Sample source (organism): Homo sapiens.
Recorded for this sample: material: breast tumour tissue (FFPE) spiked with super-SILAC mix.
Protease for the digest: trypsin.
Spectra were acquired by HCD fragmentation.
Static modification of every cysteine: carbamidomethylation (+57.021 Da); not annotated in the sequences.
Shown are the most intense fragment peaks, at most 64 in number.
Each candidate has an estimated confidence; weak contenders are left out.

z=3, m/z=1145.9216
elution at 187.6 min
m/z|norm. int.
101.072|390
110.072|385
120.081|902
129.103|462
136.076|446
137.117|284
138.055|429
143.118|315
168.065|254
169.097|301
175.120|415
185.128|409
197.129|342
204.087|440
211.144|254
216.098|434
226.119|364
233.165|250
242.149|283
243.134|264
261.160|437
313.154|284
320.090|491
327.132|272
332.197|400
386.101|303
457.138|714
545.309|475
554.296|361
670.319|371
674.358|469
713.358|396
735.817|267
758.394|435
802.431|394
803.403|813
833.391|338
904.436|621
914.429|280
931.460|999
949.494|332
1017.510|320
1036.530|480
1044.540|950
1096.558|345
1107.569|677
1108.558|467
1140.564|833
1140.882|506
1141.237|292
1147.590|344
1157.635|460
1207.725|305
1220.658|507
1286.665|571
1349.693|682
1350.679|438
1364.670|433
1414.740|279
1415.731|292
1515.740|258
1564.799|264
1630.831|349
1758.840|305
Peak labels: 101.07 = Q immonium | 120.08 = F immonium | 129.10 = y1-H2O+ | 185.13 = internal-AL | 216.10 = internal-SQ | 242.15 = internal-QL | 243.13 = internal-LE | 545.31 = y4+ | 554.30 = b10++ | 674.36 = y5+ | 758.39 = y12++ | 802.43 = b7+ | 803.40 = y6+ | 914.43 = y7-NH3+ | 931.46 = y7+ | 949.49 = b8+ | 1036.53 = b9+ | 1044.54 = y8+ | 1107.57 = b10+ | 1108.56 = y18++ | 1157.64 = y9+ | 1220.66 = b11+ | 1286.67 = y10+ | 1349.69 = b12+ | 1414.74 = y11+ | 1564.80 = b14+ | 1630.83 = y13+ | 1758.84 = y14+
Best candidate: [+42.0106]-SSKLTKDFSALESQLQDTQELLQEENRQK
Conf.: 95%
Modified residues: acetylation on the N-terminus
Calculated mass: 3434.7165 Da
Matched intensity: 50%
Source protein: Myosin-9 (MYH9, P35579)
Neutral mass: 3434.743 Da
Order taken from the database: S1-D7, S13-Q14, N26-K29